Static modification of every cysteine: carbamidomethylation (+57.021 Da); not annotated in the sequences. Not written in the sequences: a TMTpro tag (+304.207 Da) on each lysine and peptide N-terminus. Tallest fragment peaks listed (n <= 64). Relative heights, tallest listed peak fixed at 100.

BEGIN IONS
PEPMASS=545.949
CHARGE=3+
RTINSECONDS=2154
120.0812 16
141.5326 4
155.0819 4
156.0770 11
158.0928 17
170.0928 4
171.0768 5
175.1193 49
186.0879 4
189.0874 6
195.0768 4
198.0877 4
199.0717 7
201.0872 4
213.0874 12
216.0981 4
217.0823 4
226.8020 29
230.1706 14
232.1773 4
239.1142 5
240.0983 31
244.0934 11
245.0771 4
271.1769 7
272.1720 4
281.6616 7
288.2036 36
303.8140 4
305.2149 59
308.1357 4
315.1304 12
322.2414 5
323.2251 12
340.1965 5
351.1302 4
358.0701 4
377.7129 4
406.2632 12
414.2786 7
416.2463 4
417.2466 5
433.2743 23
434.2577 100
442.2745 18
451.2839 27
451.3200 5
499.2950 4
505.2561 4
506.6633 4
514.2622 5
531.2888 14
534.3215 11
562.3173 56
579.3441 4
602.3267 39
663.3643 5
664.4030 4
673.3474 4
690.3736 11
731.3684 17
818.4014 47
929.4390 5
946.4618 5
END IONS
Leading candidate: EQQQSEANELR, very strong
PTMs: only the fixed ones; Elemental formula: C60[13C]7H111N19[15N]2O26; Explained intensity: 64%; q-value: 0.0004; Precursor neutral mass: 1634.825 Da; Residues the ladder does not order: none
Ion assignments: 158.0928 y1-NH3, 175.1193 y1, 186.0879 internal AN, 189.0874 internal SE-CO, 198.0877 internal QS-H2O, 199.0717 internal SE-H2O, 201.0872 internal EA, 216.0981 internal QS, 217.0823 internal SE, 244.0934 internal NE, 271.1769 y2-NH3, 288.2036 y2, 305.2149 intact tag, 315.1304 internal EAN, 406.2632 a1, 417.2466 y3, 434.2577 b1, 514.2622 y4-NH3, 531.2888 y4, 534.3215 a2, 562.3173 b2, 602.3267 y5, 673.3474 b3-NH3, 690.3736 b3, 731.3684 y6, 818.4014 y7, 929.4390 y8-NH3, 946.4618 y8

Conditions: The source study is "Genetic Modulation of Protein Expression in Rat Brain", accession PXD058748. Species sampled: Rattus norvegicus. Experimental condition: material: whole brain. Digestion: trypsin. Acquisition details: instrument Orbitrap Fusion, fragmentation HCD.